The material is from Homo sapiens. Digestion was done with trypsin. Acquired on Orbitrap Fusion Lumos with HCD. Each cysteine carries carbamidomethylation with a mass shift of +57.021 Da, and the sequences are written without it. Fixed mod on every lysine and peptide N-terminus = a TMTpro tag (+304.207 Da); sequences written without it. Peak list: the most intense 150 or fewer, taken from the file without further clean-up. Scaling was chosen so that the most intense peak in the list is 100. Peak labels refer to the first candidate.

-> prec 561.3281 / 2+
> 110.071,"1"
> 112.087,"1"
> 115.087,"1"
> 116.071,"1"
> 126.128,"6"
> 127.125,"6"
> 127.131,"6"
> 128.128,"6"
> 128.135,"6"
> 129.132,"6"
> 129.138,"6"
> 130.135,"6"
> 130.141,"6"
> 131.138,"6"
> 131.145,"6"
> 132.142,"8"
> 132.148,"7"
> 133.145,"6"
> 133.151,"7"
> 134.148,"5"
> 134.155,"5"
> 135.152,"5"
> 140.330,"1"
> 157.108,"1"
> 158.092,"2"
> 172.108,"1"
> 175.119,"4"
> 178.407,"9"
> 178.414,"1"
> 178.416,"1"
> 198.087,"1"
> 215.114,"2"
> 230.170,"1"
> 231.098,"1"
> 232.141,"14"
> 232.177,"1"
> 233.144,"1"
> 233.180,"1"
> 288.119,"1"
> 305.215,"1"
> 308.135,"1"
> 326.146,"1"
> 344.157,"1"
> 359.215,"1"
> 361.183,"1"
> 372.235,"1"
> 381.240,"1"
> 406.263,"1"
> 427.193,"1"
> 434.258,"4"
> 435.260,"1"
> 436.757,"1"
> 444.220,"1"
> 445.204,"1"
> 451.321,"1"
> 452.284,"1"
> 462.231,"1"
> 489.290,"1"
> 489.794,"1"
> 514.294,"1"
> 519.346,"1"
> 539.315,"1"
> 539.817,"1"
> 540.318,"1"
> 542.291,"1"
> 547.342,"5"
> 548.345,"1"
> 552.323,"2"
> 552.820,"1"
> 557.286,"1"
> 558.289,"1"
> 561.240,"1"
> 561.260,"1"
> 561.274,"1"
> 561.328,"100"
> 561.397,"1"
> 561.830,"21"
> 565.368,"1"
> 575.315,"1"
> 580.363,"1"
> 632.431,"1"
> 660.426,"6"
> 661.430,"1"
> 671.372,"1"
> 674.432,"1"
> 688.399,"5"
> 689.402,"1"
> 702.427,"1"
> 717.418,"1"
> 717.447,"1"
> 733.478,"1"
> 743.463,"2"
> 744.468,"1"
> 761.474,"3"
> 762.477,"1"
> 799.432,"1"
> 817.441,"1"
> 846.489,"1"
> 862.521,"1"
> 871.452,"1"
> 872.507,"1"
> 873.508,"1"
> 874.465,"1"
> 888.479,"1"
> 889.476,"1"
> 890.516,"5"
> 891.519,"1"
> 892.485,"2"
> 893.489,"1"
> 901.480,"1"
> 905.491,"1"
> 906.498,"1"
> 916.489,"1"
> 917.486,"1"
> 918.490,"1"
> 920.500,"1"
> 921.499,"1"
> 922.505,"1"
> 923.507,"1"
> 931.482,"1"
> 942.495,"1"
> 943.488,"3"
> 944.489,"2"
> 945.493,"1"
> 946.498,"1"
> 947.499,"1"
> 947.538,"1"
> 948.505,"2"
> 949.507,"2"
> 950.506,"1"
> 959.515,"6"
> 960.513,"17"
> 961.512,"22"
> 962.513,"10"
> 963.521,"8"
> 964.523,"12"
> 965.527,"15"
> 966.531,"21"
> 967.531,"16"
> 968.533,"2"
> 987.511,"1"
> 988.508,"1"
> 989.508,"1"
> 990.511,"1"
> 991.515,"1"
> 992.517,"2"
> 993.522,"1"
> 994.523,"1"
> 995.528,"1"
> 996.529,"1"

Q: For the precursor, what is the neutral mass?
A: 1120.642 Da = 2 × (m/z − 1.00728).

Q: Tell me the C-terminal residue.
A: R, arginine.

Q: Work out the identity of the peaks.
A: 112.087 imm(R-NH3), 126.128 reporter, 127.125 reporter, 127.131 reporter, 128.128 reporter, 128.135 reporter, 129.132 reporter, 129.138 reporter, 130.135 reporter, 130.141 reporter, 131.138 reporter, 131.145 reporter, 132.142 reporter, 132.148 reporter, 133.145 reporter, 133.151 reporter, 134.148 reporter, 134.155 reporter, 135.152 reporter, 157.108 y1-H2O, 158.092 y1-NH3, 175.119 y1, 215.114 y2-NH3, 232.141 y2, 233.144 y2 isotope, 288.119 int TEG, 305.215 intact tag, 344.157 y3-NH3, 361.183 y3, 406.263 a1, 434.258 b1, 435.260 b1 isotope, 444.220 y4-H2O, 445.204 y4-NH3, 462.231 y4, 519.346 a2, 547.342 b2, 548.345 b2 isotope, 552.323 prec-H2O^2+, 552.820 prec-H2O^2+ isotope, 558.289 y5-NH3, 561.328 prec^2+, 561.830 prec^2+ isotope, 575.315 y5, 632.431 a3, 660.426 b3, 661.430 b3 isotope, 671.372 y6-NH3, 688.399 y6, 689.402 y6 isotope, 733.478 a4, 743.463 b4-H2O, 744.468 b4-H2O isotope, 761.474 b4, 762.477 b4 isotope, 862.521 a5, 872.507 b5-H2O, 873.508 b5-H2O isotope, 890.516 b5, 891.519 b5 isotope, 947.538 b6

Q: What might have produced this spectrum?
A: ELLTEGR
Chance of being right: 0.95
Other contenders: EILTEGR (confidence 0.05)
These differ only by I and L, which have the same mass.

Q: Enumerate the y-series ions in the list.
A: y1, y2, y3, y4, y5 and y6.

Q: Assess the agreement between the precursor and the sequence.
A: The computed m/z is 561.3279; the error is therefore +0.3 ppm.

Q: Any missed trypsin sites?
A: None.